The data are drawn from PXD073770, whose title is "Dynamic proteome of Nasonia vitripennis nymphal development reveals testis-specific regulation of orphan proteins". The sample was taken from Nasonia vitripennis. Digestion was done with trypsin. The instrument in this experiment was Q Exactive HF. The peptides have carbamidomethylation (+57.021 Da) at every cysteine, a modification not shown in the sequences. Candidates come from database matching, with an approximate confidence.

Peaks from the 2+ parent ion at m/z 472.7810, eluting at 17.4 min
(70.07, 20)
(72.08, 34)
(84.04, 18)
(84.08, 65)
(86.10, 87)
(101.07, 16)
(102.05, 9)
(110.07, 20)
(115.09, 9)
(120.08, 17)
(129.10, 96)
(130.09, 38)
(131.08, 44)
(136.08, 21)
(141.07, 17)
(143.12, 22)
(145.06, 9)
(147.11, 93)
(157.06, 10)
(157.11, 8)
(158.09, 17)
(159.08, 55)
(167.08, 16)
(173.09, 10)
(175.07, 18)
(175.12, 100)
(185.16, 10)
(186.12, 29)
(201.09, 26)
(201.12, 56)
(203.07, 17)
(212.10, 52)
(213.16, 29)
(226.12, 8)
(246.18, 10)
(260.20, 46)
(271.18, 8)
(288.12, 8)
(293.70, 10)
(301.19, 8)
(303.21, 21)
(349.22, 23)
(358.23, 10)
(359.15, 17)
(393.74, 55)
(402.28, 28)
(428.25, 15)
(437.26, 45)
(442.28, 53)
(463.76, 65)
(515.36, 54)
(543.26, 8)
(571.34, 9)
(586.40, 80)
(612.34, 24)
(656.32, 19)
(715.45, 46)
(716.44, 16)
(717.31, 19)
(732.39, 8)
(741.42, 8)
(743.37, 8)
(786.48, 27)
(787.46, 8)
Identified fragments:
175.12	y1
303.21	y2
402.28	y3
515.36	y4
586.40	y5
293.70	y5^2
715.45	y6
358.23	y6^2
786.48	y7
393.74	y7^2
437.26	y8^2
159.08	b2
359.15	b4
157.11	y1-H2O
158.09	y1-NH3
349.22	y6-H2O^2
428.25	y8-H2O^2
141.07	b2-H2O
212.10	b3-H2O
131.08	a2
173.09	int AE-CO
185.16	int LV-CO
201.09	int AE
213.16	int LV
288.12	int SAE
72.08	Imm-V
84.04	Imm-E-H2O
84.08	Imm-K-NH3
86.10	Imm-L/I
102.05	Imm-E
Peptide call: ASAEALVKR
Certainty: 99%
Modifications: none
Chemical formula: C40H73N13O13
Calculated mass: 943.5451 Da
Error: +2.5 ppm
Intensity explained: 55%
Backbone bonds with an ion: 8 of 8
Order not shown by the fragments: none